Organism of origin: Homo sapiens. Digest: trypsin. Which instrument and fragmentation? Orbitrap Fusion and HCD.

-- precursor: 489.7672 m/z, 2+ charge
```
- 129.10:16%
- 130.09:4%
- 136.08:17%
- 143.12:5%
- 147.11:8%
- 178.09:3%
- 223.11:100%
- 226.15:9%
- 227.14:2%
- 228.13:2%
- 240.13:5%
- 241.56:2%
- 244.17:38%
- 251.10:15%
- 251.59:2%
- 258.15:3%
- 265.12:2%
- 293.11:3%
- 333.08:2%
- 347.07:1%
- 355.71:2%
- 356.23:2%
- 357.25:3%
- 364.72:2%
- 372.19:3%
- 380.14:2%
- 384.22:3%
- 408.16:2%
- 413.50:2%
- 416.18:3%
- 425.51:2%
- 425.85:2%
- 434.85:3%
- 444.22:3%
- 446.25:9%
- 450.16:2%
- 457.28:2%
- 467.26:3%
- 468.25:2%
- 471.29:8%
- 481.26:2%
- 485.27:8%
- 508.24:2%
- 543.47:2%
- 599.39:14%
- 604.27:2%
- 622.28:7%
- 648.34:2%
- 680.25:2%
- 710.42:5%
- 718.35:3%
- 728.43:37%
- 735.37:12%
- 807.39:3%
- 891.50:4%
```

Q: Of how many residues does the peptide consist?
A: It contains 8 residues.

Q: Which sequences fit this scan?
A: SYEKNLPK
Confidence: 0.99
Other possibilities: none close

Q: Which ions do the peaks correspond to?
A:
mz,ion
129.10,y1-H2O
130.09,y1-NH3
136.08,Y immonium
147.11,y1
223.11,a2
226.15,y2-H2O
227.14,y2-NH3
228.13,int(NL)
240.13,int(EK-H2O)
244.17,y2
251.10,b2
258.15,int(EK)
265.12,int(YE-CO)
293.11,int(YE)
355.71,y6-H2O²⁺
356.23,int(KNL)
357.25,y3
364.72,y6²⁺
372.19,int(EKN)
380.14,b3
446.25,y7²⁺
471.29,y4
481.26,p-NH3²⁺
485.27,int(EKNL)
508.24,b4
599.39,y5
604.27,b5-H2O
622.28,b5
710.42,y6-H2O
718.35,b6-NH3
728.43,y6
735.37,b6
891.50,y7